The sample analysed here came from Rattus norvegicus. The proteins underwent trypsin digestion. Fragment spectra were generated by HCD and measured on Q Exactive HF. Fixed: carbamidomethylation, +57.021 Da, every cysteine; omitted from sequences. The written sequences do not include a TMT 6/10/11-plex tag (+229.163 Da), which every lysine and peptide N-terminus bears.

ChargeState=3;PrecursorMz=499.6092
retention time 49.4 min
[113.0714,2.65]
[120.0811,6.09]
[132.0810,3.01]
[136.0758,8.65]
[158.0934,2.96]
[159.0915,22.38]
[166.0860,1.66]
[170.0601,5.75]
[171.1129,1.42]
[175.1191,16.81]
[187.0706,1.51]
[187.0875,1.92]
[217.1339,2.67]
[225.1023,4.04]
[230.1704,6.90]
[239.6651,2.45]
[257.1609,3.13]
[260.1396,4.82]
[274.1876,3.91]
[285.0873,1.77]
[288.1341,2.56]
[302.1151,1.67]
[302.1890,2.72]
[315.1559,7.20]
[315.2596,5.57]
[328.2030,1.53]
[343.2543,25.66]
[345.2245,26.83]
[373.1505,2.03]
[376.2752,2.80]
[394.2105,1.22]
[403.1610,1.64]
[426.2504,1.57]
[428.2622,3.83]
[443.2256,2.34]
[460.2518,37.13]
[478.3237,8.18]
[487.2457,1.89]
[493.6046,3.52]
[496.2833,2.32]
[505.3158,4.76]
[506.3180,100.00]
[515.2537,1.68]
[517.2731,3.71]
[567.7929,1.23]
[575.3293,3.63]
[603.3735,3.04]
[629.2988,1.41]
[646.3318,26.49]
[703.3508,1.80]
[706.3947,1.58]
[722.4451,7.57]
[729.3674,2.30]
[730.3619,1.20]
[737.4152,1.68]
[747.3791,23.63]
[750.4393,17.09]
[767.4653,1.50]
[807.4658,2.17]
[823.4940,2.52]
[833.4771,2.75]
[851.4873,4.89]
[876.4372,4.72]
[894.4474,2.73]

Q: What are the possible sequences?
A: LYPFTWDAVR (99%)

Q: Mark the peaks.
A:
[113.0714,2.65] [unassigned]
[120.0811,6.09] [imm(F)]
[132.0810,3.01] [unassigned]
[136.0758,8.65] [imm(Y)]
[158.0934,2.96] [y1-NH3]
[159.0915,22.38] [imm(W)]
[166.0860,1.66] [unassigned]
[170.0601,5.75] [unassigned]
[171.1129,1.42] [AV internal]
[175.1191,16.81] [y1]
[187.0706,1.51] [DA internal]
[187.0875,1.92] [unassigned]
[217.1339,2.67] [unassigned]
[225.1023,4.04] [unassigned]
[230.1704,6.90] [tag ion]
[239.6651,2.45] [unassigned]
[257.1609,3.13] [y2-NH3]
[260.1396,4.82] [TW-CO internal]
[274.1876,3.91] [y2]
[285.0873,1.77] [unassigned]
[288.1341,2.56] [TW internal]
[302.1151,1.67] [WD internal]
[302.1890,2.72] [unassigned]
[315.1559,7.20] [y5-NH3(2+)]
[315.2596,5.57] [a1]
[328.2030,1.53] [unassigned]
[343.2543,25.66] [b1]
[345.2245,26.83] [y3]
[373.1505,2.03] [WDA internal]
[376.2752,2.80] [unassigned]
[394.2105,1.22] [unassigned]
[403.1610,1.64] [TWD internal]
[426.2504,1.57] [unassigned]
[428.2622,3.83] [unassigned]
[443.2256,2.34] [y4-NH3]
[460.2518,37.13] [y4]
[478.3237,8.18] [a2]
[487.2457,1.89] [y8-H2O(2+)]
[493.6046,3.52] [precursor-H2O(3+)]
[496.2833,2.32] [unassigned]
[505.3158,4.76] [unassigned]
[506.3180,100.00] [b2]
[515.2537,1.68] [unassigned]
[517.2731,3.71] [unassigned]
[567.7929,1.23] [unassigned]
[575.3293,3.63] [unassigned]
[603.3735,3.04] [b3]
[629.2988,1.41] [y5-NH3]
[646.3318,26.49] [y5]
[703.3508,1.80] [unassigned]
[706.3947,1.58] [unassigned]
[722.4451,7.57] [a4]
[729.3674,2.30] [y6-H2O]
[730.3619,1.20] [unassigned]
[737.4152,1.68] [unassigned]
[747.3791,23.63] [y6]
[750.4393,17.09] [b4]
[767.4653,1.50] [unassigned]
[807.4658,2.17] [unassigned]
[823.4940,2.52] [a5]
[833.4771,2.75] [b5-H2O]
[851.4873,4.89] [b5]
[876.4372,4.72] [y7-H2O]
[894.4474,2.73] [y7]

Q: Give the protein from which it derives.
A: Maltose/maltodextrin-binding periplasmic protein (malE, P0AEX9, Escherichia coli), residues 115 to 124.

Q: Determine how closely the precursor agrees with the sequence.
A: The mass error is +2.1 ppm, as the calculated m/z is 499.6082.

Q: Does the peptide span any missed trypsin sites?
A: The peptide contains none.